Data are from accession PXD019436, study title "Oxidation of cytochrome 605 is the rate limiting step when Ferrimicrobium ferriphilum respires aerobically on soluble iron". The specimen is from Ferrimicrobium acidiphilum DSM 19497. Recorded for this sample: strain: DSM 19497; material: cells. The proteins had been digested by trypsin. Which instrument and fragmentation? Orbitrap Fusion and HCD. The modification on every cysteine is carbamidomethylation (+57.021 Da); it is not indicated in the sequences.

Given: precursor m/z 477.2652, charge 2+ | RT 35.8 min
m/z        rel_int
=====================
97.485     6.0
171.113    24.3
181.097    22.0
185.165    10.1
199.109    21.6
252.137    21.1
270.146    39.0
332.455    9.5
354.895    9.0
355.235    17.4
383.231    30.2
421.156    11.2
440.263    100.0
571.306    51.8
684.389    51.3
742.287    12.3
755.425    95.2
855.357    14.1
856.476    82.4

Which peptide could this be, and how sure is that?
1. PTALMPAPR (0.99)

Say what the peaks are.
y4 (440.263), y5 (571.306), y6 (684.389), y7 (755.425), y8 (856.476), b2 (199.109), b3 (270.146), b4 (383.231), b2-H2O (181.097), b3-H2O (252.137), a2 (171.113), a4 (355.235)

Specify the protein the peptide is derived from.
Putative dihydroneopterin aldolase (folB, A0A0D8FUL9), residues 61 to 69.

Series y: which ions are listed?
y4, y5, y6, y7 and y8.